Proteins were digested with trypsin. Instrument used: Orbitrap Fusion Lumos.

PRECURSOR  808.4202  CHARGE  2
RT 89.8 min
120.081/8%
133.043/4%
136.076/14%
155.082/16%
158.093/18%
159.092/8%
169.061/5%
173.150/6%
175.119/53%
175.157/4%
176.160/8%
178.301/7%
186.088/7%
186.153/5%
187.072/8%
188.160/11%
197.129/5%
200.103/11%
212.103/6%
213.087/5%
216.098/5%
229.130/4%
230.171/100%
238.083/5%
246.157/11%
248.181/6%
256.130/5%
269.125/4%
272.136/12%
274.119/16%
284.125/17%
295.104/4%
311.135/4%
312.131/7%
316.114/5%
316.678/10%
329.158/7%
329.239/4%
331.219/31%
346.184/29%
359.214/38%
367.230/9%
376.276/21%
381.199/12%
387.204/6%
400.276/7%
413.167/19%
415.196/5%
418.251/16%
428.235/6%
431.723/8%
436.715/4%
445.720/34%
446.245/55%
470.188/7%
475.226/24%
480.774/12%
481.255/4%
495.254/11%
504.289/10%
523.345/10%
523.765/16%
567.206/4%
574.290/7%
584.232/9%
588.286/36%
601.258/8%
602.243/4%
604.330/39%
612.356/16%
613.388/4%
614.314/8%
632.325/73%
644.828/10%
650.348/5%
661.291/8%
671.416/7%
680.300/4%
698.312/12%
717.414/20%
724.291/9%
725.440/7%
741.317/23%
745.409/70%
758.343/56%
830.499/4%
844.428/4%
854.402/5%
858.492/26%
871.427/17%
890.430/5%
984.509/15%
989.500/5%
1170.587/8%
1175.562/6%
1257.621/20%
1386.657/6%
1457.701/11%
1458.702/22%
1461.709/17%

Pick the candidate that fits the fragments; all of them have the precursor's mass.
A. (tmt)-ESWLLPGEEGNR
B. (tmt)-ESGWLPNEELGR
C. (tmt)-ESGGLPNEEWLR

(tmt)-ESWLLPGEEGNR, listed as A. Counting the matched b and y ions gives 14 for A, 5 for B and 5 for C.

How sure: 99%
Assignments: internal PG = 155.082, y1-NH3 = 158.093, W immonium = 159.092, internal GE-H2O = 169.061, y1 = 175.119, internal GE = 187.072, intact tag = 230.171, y2-NH3 = 272.136, internal SW = 274.119, internal PGE = 284.125, internal GEE = 316.114, y3-NH3 = 329.158, a1 = 331.219, y3 = 346.184, b1 = 359.214, internal SWL = 387.204, internal PGEE = 413.167, a2 = 418.251, b2-H2O = 428.235, b2 = 446.245, internal PGEEG = 470.188, y4 = 475.226, internal PGEEGN = 584.232, a3 = 604.330, b3-H2O = 614.314, b3 = 632.325, y6 = 661.291, a4 = 717.414, y7-NH3 = 741.317, b4 = 745.409, y7 = 758.343, a5 = 830.499, y8-NH3 = 854.402, b5 = 858.492, y8 = 871.427, y9 = 984.509, y10 = 1170.587, y11 = 1257.621